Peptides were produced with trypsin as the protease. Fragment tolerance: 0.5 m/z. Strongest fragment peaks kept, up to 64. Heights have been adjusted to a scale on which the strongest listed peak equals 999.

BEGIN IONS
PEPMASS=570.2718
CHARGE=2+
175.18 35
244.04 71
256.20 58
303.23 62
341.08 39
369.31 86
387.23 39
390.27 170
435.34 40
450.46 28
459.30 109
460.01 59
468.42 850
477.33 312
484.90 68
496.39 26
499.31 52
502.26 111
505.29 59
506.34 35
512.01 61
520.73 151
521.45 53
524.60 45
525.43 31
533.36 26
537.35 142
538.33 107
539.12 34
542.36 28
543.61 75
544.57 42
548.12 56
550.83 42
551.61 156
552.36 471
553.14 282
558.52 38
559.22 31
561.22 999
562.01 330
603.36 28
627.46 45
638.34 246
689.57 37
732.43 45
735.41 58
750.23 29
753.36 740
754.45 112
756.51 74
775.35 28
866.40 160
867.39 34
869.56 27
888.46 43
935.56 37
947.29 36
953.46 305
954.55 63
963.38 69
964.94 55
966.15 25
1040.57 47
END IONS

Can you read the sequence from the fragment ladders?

Neutral precursor mass: 1138.529 Da, from m/z 570.2718 at charge 2+.

y ions: C-terminus first, starting mass water plus a proton (19.018):
y1 175.18: +156.16 = R
y2 303.23: +128.05 = K/Q
y3 390.27: +87.04 = S
y4 537.35: +147.08 = perhaps F, or M(+15.99)
y5 638.34: +100.99 = T
y6 753.36: +115.02 = D
y7 866.40: +113.04 = L/I
y8 953.46: +87.06 = S
y9 1040.57: +87.11 = S
From the last y ion up to MH+: 98.97 = V

b series, reading in from the N-terminus, initial value a proton (1.007):
b 387.23: +386.22 = an unassigned stretch
b 502.26: +115.03 = D
b 603.36: +101.10 = T

Together the steps give VSSLDT[147.08 Da]S(K/Q)R, with each open stretch written as its mass. Leu and Ile weigh the same, so both are written L.

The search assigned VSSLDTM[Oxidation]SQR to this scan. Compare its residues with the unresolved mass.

147.08 Da is M[Oxidation], whose residues add up to 147.035.
Whole peptide: calculated 1138.529 Da, measured 1138.529.

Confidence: near certain, 99%
Fragment assignments: 175.18 (y1) | 303.23 (y2) | 390.27 (y3) | 537.35 (y4) | 638.34 (y5) | 753.36 (y6) | 866.40 (y7) | 953.46 (y8) | 477.33 (y8 2+) | 1040.57 (y9) | 520.73 (y9 2+) | 387.23 (b4) | 502.26 (b5) | 603.36 (b6) | 735.41 (y6-H2O) | 468.42 (y8-H2O 2+) | 256.20 (b3-H2O) | 369.31 (b4-H2O) | 732.43 (b7-H2O) | 561.22 (precursor-H2O 2+) | 754.45 (y6 iso1) | 867.39 (y7 iso1) | 954.55 (y8 iso1)